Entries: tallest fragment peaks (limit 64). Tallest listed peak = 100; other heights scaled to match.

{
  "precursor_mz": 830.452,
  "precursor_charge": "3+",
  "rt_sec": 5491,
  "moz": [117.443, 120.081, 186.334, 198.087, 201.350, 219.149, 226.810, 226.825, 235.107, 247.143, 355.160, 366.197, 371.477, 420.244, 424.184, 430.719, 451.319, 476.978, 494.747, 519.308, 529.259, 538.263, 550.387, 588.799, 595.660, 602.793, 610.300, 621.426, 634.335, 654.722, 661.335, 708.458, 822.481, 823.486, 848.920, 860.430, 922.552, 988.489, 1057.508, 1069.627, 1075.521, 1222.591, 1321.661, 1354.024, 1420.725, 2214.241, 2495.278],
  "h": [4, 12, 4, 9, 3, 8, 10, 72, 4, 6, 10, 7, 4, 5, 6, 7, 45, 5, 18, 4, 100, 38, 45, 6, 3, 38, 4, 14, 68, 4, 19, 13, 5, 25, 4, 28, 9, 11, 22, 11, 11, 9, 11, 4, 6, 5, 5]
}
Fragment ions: imm. F 120.081, int(FV-CO) 219.149, int(SF) 235.107, int(FV) 247.143, int(PEQ) 355.160, b1 420.244, y1 451.319, b2 519.308, y2 550.387, y3 621.426, b3 634.335, y4 708.458, y5 823.486, b5 860.430, y6 922.552, b6 988.489, b7-H2O 1057.508, y7 1069.627, b7 1075.521, b8 1222.591, b9 1321.661, b10 1420.725
Possible peptides: {"[TMTpro]-DVDPEQSFVVFVDSAVK[TMTpro]": "confident"}
Modified residues: a TMTpro tag on the N-terminus and a TMTpro tag on K17
Chemical formula: C101[13C]14H179N21[15N]4O35
Monoisotopic mass: 2488.3347 Da
Explained intensity: 50%
Cleavages seen: 15 of 16
Protein match: Putative lipoprotein (Bd0296, Q6MR05)
Protein positions: 118-134
Species: Bdellovibrio bacteriovorus
Neutral mass: 2488.334 Da

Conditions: In terms of species, the sample is from Bdellovibrio bacteriovorus HD100. The sample: strain: HD100 and K-12 MG1655; material: cell pellet; genotype: wild type; medium: Ca/HEPES buffer. Proteins were digested with trypsin. Recorded on Orbitrap Fusion Lumos.